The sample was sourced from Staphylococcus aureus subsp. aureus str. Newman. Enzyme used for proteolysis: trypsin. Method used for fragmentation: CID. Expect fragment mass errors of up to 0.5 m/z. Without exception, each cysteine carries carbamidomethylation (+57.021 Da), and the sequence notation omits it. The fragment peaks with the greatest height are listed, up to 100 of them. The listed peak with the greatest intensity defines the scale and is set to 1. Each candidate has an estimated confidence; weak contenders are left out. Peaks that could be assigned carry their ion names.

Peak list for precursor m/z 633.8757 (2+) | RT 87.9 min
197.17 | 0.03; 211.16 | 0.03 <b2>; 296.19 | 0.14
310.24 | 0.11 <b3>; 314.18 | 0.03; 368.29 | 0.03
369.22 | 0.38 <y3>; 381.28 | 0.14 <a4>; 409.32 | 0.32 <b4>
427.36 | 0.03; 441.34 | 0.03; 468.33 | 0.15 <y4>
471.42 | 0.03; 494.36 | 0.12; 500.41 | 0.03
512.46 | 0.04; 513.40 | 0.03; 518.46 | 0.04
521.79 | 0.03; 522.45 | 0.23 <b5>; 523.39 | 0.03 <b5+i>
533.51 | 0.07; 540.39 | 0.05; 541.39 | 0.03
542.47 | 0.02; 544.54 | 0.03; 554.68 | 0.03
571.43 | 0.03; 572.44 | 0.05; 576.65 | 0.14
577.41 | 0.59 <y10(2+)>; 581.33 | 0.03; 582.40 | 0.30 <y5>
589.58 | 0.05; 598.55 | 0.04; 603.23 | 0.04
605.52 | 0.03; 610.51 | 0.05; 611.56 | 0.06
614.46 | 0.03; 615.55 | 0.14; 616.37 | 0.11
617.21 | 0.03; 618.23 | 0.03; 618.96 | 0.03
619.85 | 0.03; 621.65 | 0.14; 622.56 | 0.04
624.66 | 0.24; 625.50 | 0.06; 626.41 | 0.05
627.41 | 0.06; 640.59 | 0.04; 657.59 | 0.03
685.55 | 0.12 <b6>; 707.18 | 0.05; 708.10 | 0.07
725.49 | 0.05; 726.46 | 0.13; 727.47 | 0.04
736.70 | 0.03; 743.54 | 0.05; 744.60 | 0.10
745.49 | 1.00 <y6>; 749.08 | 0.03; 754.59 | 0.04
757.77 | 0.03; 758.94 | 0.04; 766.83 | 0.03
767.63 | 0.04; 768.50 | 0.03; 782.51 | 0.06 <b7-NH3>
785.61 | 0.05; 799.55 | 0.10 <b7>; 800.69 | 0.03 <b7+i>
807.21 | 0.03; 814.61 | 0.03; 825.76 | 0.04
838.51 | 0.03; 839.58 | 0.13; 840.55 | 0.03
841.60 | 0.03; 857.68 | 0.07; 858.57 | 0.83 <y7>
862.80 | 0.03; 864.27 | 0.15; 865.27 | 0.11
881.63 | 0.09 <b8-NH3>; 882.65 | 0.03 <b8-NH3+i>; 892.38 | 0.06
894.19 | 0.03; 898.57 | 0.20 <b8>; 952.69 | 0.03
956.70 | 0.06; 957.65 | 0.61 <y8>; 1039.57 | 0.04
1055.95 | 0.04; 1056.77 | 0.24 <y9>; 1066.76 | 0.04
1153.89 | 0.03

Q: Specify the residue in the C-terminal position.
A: R (arginine).

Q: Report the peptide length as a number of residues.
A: 11 residues in total.

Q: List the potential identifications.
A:
- LPVVLYNVPSR(+10.01) 0.99

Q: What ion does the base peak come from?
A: The peak at m/z 745.49 is y6: the last 6 residues (YNVPSR), charge 1+.